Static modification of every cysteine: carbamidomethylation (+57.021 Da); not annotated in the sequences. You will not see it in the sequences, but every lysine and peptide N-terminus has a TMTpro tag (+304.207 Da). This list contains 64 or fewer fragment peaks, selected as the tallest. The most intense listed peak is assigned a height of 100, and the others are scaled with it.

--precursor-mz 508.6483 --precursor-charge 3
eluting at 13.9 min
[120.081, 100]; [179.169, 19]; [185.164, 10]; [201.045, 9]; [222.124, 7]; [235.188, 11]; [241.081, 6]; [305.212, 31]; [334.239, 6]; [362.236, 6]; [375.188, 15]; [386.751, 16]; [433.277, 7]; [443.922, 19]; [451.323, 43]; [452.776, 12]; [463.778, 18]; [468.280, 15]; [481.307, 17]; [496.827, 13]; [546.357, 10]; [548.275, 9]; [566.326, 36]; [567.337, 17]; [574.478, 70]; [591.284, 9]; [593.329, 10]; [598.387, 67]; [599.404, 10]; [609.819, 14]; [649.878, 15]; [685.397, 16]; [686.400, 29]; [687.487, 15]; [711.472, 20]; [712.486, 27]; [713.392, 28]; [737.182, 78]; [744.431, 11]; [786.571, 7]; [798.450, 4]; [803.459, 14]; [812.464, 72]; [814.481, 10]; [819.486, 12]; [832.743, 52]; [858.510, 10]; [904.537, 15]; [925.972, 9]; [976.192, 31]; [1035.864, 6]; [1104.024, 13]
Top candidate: GFGFVLFK via the M+1 peak, fairly high; else QRSHLFK, very low
Mods: only the fixed ones; Theoretical neutral mass: 1521.9205 Da; Cleavages seen: 6 of 7; Neutral mass: 1522.923 Da (M+1 peak)
Fragment ions, assuming the first: imm F 120.081, whole tag 305.212, a1 334.239, b1 362.236, y1 451.323, a2 481.307, b3 566.326, y2 598.387, a4 685.397, a4 iso1 686.400, y3 711.472, b4 713.392, b5 812.464

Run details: Sampled organism(s): Homo sapiens. Urea lysis, LysC/trypsin digestion, HLB desalting, TMT labelling with a pooled internal standard per batch, high-pH reversed-phase offline fractionation, nano C18 180-min gradient, data-dependent HCD MS/MS on Orbitrap Astral. Experimental condition: run type: fraction series; material: spinal cord tissue; extract: high-pH reversed-phase peptide fraction; fraction: 62. The proteins underwent trypsin digestion. Instrument = Orbitrap Astral; fragmentation = HCD.